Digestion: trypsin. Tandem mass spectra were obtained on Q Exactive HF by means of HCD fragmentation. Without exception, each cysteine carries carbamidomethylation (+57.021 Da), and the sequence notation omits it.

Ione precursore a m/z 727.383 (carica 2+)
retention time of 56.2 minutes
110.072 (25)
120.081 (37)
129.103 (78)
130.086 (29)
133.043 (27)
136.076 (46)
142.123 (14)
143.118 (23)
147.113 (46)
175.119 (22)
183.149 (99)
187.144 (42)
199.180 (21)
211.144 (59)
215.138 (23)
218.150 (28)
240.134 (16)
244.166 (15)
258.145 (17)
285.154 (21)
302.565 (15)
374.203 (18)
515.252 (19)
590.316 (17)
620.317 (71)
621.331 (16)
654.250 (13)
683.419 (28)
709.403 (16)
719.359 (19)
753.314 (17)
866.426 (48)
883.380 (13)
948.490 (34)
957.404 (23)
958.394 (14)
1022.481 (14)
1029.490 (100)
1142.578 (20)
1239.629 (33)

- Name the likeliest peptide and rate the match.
  LTPIYFEKDEAK, probability 99%

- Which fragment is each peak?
  120.08 is imm. F, 129.10 is y1-H2O, 130.09 is y1-NH3, 136.08 is imm. Y, 147.11 is y1, 183.15 is PI-CO internal, 187.14 is a2, 211.14 is PI internal, 215.14 is b2, 218.15 is y2, 240.13 is EK-H2O internal, 258.15 is EK internal, 515.25 is y8²⁺, 590.32 is y5, 620.32 is y10²⁺, 719.36 is y6, 866.43 is y7, 1029.49 is y8, 1142.58 is y9, 1239.63 is y10

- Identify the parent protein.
  NEDD8 carrier protein (GEV33_012098, A0A8J6H9W8), residues 1026 to 1037.

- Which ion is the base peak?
  At m/z 1029.490 the ion is y8, which denotes the last 8 residues (YFEKDEAK), charge 1+.